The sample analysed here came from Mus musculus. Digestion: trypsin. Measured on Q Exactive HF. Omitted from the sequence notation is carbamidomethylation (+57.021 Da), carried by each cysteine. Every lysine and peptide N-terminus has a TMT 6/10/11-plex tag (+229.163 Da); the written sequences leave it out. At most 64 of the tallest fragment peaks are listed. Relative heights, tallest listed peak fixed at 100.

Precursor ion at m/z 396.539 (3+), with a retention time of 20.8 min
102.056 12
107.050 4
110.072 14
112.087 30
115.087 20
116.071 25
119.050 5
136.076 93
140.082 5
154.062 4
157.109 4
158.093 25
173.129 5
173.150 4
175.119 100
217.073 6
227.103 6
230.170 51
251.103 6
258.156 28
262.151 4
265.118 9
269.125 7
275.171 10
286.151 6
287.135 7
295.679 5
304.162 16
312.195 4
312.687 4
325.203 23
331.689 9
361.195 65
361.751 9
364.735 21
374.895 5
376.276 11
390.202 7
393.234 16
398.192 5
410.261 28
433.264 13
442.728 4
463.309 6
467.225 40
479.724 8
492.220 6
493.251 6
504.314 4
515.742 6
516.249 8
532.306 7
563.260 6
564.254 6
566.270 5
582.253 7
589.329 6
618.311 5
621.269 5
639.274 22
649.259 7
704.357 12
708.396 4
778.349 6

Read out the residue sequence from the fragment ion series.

With a charge of 3+, the precursor at m/z 396.539 amounts to 1186.595 Da as a neutral molecule.

y-ion ladder, read starting at the C-terminus, from H2O plus a proton (19.018):
y1 175.119: +156.101 = R
y2 304.162: +129.043 = E
y3 467.225: +163.063 = Y
y4 582.253: +115.028 = D
y5 639.274: +57.021 = G
The gap from the last y ion to the whole peptide (MH+) is 548.33, which corresponds to tentatively R + Y, after taking off the terminal +229.16, order unknown

Together the steps give {548.33}GDYER, with each open stretch written as its mass.

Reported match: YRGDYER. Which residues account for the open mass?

548.33 = (tmt)-YR (calculated 548.327)
Peptide mass: 1186.593 Da (calculated).

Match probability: 99%
Peaks accounted for:
y1 175.12
y2 304.16
y3 467.23
y4 582.25
y5 639.27
y6 2+ 398.19
b1 393.23
b2 2+ 275.17
b4 2+ 361.20
b5 2+ 442.73
y1-H2O 157.11
y1-NH3 158.09
y2-H2O 286.15
y2-NH3 287.14
y5-H2O 621.27
y6-NH3 778.35
b2-NH3 532.31
b3-NH3 589.33
b4-NH3 704.36
internal RGDY 492.22
imm(E) 102.06
imm(R-NH3) 112.09
imm(Y) 136.08
cleaved tag 230.17